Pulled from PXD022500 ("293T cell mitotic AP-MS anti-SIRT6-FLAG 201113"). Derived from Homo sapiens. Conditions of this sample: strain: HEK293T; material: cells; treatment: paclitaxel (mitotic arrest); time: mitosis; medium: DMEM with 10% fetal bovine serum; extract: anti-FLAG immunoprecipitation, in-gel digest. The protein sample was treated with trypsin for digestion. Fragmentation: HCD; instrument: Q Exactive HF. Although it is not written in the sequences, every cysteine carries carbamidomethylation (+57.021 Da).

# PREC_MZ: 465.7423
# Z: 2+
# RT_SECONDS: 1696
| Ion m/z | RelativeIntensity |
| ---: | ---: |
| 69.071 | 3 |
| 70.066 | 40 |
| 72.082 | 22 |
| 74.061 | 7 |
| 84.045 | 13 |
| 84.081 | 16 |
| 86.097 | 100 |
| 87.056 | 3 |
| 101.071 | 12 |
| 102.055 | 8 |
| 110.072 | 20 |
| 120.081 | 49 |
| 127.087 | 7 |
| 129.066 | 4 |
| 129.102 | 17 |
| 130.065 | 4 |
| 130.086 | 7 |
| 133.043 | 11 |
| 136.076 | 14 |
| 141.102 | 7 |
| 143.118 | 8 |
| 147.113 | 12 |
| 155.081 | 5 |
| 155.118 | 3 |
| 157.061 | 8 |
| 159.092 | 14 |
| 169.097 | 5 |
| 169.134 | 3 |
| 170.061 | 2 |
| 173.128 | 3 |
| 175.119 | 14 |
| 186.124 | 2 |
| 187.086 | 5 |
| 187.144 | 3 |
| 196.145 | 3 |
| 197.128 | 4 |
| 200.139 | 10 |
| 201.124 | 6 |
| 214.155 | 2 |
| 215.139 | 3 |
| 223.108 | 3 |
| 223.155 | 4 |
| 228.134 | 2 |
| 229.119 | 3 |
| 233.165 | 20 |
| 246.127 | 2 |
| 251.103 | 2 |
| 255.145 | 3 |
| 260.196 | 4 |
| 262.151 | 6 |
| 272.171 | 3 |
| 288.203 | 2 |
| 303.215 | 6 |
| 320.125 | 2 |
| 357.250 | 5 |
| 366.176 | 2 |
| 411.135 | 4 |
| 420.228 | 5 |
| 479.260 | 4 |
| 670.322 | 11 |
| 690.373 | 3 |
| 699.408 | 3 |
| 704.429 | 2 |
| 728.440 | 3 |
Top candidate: FISYCLK, probability 0.85
Chemical formula: C44H67N9O11S | Backbone bonds with an ion: 4 of 6 | Source protein: Mitotic checkpoint serine/threonine-protein kinase BUB1 (BUB1, O43683) | Position in protein: 68-74 | Species: Homo sapiens | Neutral mass: 929.470 Da
Annotation: 84.081 (imm(K-NH3)) | 86.097 (imm(L/I)) | 120.081 (imm(F)) | 129.102 (y1-H2O+) | 130.086 (y1-NH3+) | 133.043 (imm(C(cam))) | 136.076 (imm(Y)) | 147.113 (y1+) | 233.165 (a2+) | 260.196 (y2+) | 411.135 (int(SYC)) | 420.228 (y3+) | 670.322 (y5+)